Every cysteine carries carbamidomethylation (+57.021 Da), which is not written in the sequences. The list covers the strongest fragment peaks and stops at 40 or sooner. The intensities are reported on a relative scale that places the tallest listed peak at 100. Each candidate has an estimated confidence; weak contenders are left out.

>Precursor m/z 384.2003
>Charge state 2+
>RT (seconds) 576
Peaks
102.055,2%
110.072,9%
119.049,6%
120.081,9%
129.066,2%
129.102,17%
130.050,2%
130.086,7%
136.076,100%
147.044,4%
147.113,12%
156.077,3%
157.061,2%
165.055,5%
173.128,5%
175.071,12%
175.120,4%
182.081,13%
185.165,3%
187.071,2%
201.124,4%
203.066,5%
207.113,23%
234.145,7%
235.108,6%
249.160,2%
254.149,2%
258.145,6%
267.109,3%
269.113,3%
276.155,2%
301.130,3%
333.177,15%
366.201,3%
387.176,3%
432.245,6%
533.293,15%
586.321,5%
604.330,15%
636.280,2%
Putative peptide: YATVGEK - 99%
Intensity explained: 69% | Measured neutral mass: 766.386 Da
Annotation: 102.055: imm. E | 129.102: y1-H2O | 130.086: y1-NH3 | 136.076: imm. Y | 147.113: y1 | 173.128: int TV-CO | 187.071: int GE | 201.124: int TV | 207.113: a2 | 235.108: b2 | 258.145: y2-H2O | 276.155: y2 | 333.177: y3 | 432.245: y4 | 533.293: y5 | 586.321: y6-H2O | 604.330: y6

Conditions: Proteins were digested with trypsin. Measured on Q Exactive HF (HCD).